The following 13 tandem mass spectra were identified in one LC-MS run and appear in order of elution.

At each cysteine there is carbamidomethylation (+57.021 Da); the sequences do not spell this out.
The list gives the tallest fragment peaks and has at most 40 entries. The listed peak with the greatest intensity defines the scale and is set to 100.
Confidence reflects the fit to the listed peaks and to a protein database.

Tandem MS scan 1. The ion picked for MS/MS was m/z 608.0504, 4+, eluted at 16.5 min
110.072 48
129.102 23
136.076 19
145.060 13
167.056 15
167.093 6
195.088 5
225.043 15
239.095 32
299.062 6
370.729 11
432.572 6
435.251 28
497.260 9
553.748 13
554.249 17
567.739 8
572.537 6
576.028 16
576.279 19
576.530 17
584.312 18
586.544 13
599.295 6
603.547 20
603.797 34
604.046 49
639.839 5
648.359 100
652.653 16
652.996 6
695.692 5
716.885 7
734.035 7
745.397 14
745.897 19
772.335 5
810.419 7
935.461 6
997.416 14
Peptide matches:
1. SGSNKSSYEGHPLSEERRPSPK (0.90)
Intensity explained: 67%
Ions assigned:
- 110.07: imm H
- 129.10: y1-H2O
- 136.08: imm Y
- 145.06: b2
- 167.09: internal GH-CO
- 195.09: internal GH
- 370.73: y6²⁺
- 432.57: y11³⁺
- 435.25: y7²⁺
- 497.26: y13³⁺
- 567.74: b11²⁺
- 603.55: prec-H2O⁴⁺
- 603.80: prec-NH3⁴⁺
- 604.05: prec-NH3⁴⁺ isotope
- 639.84: y11-NH3²⁺
- 648.36: y11²⁺
- 652.65: y17³⁺
- 716.89: y12²⁺
- 745.40: y13²⁺
- 745.90: y13²⁺ isotope
- 772.34: b15-NH3²⁺
- 997.42: b10

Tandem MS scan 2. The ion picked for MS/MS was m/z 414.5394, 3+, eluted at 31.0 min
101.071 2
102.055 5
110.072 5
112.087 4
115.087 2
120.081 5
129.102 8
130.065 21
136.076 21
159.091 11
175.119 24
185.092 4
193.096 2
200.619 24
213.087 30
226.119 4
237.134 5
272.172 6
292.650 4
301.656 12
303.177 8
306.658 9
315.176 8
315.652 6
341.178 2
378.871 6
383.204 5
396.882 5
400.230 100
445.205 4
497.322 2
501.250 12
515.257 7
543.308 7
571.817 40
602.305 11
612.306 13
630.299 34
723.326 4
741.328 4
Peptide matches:
1. TGRWEPDPQR (0.99)
Intensity explained: 64%
Ions assigned:
- 101.07: imm Q
- 102.06: imm E
- 112.09: imm R-NH3
- 159.09: imm W
- 175.12: y1
- 185.09: internal PD-CO
- 200.62: y3²⁺
- 213.09: internal PD
- 226.12: internal PQ
- 303.18: y2
- 306.66: y5²⁺
- 315.18: b3
- 315.65: b5²⁺
- 383.20: y3-NH3
- 400.23: y3
- 515.26: y4
- 602.31: a5
- 612.31: y5
- 630.30: b5

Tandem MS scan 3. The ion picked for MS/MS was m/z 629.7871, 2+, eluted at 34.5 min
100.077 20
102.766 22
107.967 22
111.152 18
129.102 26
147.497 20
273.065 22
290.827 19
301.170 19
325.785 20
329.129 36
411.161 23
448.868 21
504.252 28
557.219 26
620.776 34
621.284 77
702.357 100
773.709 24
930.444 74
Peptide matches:
1. CPAGGNPTPTMR (0.90)
Intensity explained: 58%
Ions assigned:
- 329.13: b3
- 504.25: y4
- 557.22: b6
- 620.78: prec-H2O²⁺
- 621.28: prec-NH3²⁺
- 702.36: y6
- 930.44: y9

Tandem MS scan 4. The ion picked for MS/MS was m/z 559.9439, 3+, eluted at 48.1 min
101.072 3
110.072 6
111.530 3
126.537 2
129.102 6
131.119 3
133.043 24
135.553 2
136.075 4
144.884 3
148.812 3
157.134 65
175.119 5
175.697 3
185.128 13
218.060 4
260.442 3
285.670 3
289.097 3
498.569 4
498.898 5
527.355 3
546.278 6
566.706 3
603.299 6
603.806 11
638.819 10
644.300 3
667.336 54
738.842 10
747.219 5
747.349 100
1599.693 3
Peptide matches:
1. AICGANGSPYRENLR (0.90)
Intensity explained: 81%
Ions assigned:
- 133.04: imm C(cam)
- 136.08: imm Y
- 157.13: a2
- 175.12: y1
- 185.13: b2
- 218.06: internal CG
- 289.10: internal CGA
- 498.57: y13³⁺
- 546.28: y9²⁺
- 603.30: y10²⁺
- 638.82: y11²⁺
- 667.34: y12²⁺
- 738.84: y13-NH3²⁺
- 747.35: y13²⁺

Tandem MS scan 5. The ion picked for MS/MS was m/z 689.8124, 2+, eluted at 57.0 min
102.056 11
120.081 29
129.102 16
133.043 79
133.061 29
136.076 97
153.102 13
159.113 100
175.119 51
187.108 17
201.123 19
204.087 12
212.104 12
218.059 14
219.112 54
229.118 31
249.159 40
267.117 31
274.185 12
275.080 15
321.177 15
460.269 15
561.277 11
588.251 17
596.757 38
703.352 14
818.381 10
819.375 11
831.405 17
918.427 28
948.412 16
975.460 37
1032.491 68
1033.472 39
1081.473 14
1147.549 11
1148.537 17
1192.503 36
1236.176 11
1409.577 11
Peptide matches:
1. SVCGGSQDQWVR (0.99)
Intensity explained: 50%
Ions assigned:
- 133.04: imm C(cam)
- 159.11: a2
- 175.12: y1
- 187.11: b2
- 218.06: internal CG
- 274.19: y2
- 275.08: internal CGG
- 460.27: y3
- 588.25: y10-NH3²⁺
- 596.76: y10²⁺
- 703.35: y5
- 831.41: y6
- 918.43: y7
- 975.46: y8
- 1032.49: y9
- 1192.50: y10

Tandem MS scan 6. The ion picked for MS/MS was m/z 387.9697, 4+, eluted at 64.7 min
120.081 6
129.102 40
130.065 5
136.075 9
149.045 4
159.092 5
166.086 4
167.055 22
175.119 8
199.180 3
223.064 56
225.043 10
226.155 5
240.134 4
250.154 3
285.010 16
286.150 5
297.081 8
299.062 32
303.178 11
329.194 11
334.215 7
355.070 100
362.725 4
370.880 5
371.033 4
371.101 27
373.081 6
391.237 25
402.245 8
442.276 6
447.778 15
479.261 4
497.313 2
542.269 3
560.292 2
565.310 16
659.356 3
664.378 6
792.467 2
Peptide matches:
1. LKWEAEKVYVQR (0.90)
Intensity explained: 15%
Ions assigned:
- 136.08: imm Y
- 159.09: imm W
- 175.12: y1
- 286.15: y2-NH3
- 303.18: y2
- 402.25: y3
- 479.26: y11³⁺
- 565.31: y4
- 664.38: y5
- 792.47: y6

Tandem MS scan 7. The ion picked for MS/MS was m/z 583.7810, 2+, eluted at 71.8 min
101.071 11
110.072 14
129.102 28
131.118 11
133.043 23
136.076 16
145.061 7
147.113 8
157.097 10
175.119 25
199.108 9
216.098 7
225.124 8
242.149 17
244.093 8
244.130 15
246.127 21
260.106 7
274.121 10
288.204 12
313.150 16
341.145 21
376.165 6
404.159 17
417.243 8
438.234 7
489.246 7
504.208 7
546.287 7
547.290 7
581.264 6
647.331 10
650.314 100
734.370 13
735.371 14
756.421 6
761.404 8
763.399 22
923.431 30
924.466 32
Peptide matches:
1. SGVCIPDQYK (0.99)
Intensity explained: 52%
Ions assigned:
- 101.07: imm Q
- 129.10: y1-H2O
- 133.04: imm C(cam)
- 136.08: imm Y
- 145.06: b2
- 147.11: y1
- 244.13: b3
- 341.15: internal PDQ
- 376.17: a4
- 404.16: b4
- 438.23: y3
- 504.21: internal PDQY
- 650.31: y5
- 763.40: y6
- 923.43: y7

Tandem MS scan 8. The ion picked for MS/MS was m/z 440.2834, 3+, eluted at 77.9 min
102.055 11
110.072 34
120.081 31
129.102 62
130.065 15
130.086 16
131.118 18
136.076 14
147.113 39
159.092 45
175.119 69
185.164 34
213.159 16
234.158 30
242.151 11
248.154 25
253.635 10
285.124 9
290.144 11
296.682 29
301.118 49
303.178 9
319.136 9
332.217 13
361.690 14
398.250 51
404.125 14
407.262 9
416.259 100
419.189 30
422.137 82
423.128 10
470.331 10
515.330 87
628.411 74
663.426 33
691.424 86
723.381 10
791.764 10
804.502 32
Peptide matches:
1. LRQPPVIVLQR (0.99)
Intensity explained: 53%
Ions assigned:
- 175.12: y1
- 185.16: internal VI-CO
- 213.16: internal VI
- 242.15: internal LQ
- 248.15: b4²⁺
- 296.68: b5²⁺
- 303.18: y2
- 398.25: b3
- 407.26: internal PPVI
- 416.26: y3
- 515.33: y4
- 628.41: y5
- 663.43: a6
- 691.42: b6
- 804.50: b7

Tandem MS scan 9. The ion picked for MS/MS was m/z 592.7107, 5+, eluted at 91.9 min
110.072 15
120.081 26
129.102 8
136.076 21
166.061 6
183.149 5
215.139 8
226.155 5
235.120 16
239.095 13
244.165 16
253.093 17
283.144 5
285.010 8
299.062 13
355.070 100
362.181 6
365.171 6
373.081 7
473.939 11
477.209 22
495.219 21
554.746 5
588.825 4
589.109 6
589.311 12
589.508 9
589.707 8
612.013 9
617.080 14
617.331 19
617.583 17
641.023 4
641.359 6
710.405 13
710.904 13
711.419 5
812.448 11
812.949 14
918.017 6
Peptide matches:
1. ELHDPHYFSPIGFPHKRPHFLYPK (0.90)
Intensity explained: 52%
Ions assigned:
- 110.07: imm H
- 120.08: imm F
- 129.10: y1-H2O
- 136.08: imm Y
- 215.14: a2
- 226.16: y2-H2O
- 244.17: y2
- 362.18: b3-H2O
- 365.17: b6²⁺
- 473.94: y11³⁺
- 477.21: b4-H2O
- 495.22: b4
- 554.75: b9-H2O²⁺
- 589.11: prec-H2O⁵⁺
- 589.31: prec-H2O⁵⁺ isotope
- 589.51: prec-H2O⁵⁺ 2nd isotope
- 589.71: prec-H2O⁵⁺ 3rd isotope
- 612.01: y15³⁺
- 641.02: y16³⁺
- 641.36: y16³⁺ isotope
- 710.41: y11²⁺
- 710.90: y11²⁺ isotope
- 812.45: y13²⁺
- 812.95: y13²⁺ isotope

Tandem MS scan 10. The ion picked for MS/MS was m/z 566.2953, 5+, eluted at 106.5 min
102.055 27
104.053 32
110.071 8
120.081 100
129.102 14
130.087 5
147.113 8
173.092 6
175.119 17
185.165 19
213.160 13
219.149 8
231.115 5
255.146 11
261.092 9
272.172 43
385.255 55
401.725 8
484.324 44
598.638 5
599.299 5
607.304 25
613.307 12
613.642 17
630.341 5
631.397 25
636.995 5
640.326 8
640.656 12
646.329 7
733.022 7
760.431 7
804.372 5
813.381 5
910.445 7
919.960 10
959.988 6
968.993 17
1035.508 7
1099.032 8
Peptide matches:
1. IVVHKESGEKEEHSFTVMEFVLPR (0.90)
Intensity explained: 78%
Ions assigned:
- 102.06: imm E
- 104.05: imm M
- 110.07: imm H
- 120.08: imm F
- 175.12: y1
- 185.17: a2
- 213.16: b2
- 231.12: internal VM
- 255.15: y2-NH3
- 261.09: internal ME
- 272.17: y2
- 385.26: y3
- 484.32: y4
- 613.31: b16³⁺
- 613.64: b16³⁺ isotope
- 631.40: y5
- 646.33: b17³⁺
- 733.02: b19³⁺
- 760.43: y6
- 910.45: b16-H2O²⁺
- 959.99: b17-H2O²⁺
- 968.99: b17²⁺
- 1099.03: b19²⁺

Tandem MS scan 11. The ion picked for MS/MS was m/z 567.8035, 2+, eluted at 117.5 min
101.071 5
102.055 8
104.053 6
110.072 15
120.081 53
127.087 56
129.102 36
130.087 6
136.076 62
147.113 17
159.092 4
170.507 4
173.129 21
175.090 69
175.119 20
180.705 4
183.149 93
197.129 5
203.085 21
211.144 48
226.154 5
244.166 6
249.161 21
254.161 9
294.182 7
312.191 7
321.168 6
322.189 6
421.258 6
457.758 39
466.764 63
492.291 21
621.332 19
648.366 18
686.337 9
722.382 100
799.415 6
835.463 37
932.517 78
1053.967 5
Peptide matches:
1. AMPLTEAVFR (0.99)
Intensity explained: 68%
Ions assigned:
- 102.06: imm E
- 104.05: imm M
- 120.08: imm F
- 175.09: a2
- 175.12: y1
- 183.15: internal PL-CO
- 203.09: b2
- 211.14: internal PL
- 294.18: internal PLT-H2O
- 312.19: internal PLT
- 322.19: y2
- 421.26: y3
- 457.76: y8-H2O²⁺
- 466.76: y8²⁺
- 492.29: y4
- 621.33: y5
- 722.38: y6
- 835.46: y7
- 932.52: y8

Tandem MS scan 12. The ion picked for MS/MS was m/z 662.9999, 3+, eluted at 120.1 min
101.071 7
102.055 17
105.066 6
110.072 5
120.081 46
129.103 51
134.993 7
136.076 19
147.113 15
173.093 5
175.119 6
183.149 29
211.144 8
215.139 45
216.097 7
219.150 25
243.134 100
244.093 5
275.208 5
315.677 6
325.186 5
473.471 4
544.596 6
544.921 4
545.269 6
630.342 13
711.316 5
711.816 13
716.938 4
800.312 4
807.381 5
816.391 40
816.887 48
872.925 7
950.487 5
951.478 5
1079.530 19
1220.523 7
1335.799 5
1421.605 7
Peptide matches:
1. LEIPLNSDFQDNYYKK (0.90)
Intensity explained: 76%
Ions assigned:
- 101.07: imm Q
- 102.06: imm E
- 120.08: imm F
- 129.10: y1-H2O
- 136.08: imm Y
- 147.11: y1
- 183.15: internal IP-CO
- 211.14: internal IP
- 215.14: a2
- 216.10: internal QD-CO
- 243.13: b2
- 244.09: internal QD
- 275.21: y2
- 325.19: internal PLN
- 544.60: y13³⁺
- 711.32: y11²⁺
- 807.38: y13-H2O²⁺
- 816.39: y13²⁺
- 816.89: y13²⁺ isotope
- 872.93: y14²⁺
- 1421.61: y11

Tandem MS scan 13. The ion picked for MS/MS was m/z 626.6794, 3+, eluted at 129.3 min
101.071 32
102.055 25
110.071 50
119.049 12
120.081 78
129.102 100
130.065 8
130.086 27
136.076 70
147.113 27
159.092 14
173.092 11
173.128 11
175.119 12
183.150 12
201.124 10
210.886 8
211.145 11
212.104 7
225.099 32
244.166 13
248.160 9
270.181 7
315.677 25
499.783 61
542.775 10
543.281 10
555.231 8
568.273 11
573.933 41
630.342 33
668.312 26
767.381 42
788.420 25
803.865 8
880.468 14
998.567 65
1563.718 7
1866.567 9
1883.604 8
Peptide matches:
1. SHSWGIVLPLGELEGKR (0.90)
Intensity explained: 38%
Ions assigned:
- 102.06: imm E
- 110.07: imm H
- 159.09: imm W
- 175.12: y1
- 225.10: b2
- 270.18: internal GIV
- 499.78: y9²⁺
- 555.23: b5
- 668.31: b6
- 767.38: b7
- 788.42: y7
- 880.47: b8
- 998.57: y9

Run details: The analysed material came from Mus musculus. The study explores proteome changes in the cerebrospinal fluid of APPPS1 transgenic mice, a model of β-amyloidosis, across age and disease. The aim is to relate cerebrospinal fluid protein changes to disease-state microglia signatures. The sample: material: cerebrospinal fluid; time: adult. Digestion was done with trypsin. The measurements used Q Exactive as the mass spectrometer and HCD for fragmentation.